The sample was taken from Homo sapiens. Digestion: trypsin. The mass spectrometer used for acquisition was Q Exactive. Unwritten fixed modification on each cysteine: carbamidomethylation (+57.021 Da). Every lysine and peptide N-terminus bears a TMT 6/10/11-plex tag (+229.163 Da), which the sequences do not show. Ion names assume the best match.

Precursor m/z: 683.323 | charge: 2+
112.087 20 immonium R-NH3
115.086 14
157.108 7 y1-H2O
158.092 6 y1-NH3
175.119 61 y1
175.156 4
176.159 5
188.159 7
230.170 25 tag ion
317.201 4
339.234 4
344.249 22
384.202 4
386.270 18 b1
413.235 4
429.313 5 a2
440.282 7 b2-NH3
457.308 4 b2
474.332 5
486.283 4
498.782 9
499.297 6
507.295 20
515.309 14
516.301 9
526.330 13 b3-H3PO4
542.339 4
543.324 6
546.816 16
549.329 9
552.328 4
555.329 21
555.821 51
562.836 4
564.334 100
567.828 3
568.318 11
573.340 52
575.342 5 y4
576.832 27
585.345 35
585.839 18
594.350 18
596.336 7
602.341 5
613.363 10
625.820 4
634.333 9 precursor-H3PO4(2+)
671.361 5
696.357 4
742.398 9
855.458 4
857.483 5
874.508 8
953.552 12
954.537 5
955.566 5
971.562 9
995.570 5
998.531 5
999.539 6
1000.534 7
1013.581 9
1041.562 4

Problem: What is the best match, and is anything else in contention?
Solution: RAS[Phospho]S[Phospho]PFRR
Estimated confidence: 99%
Other possibilities: none

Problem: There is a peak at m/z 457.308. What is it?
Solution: Identity of m/z 457.308: b2 - the first 2 residues (RA), charge 1+.

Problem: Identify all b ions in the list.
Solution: b1 and b2.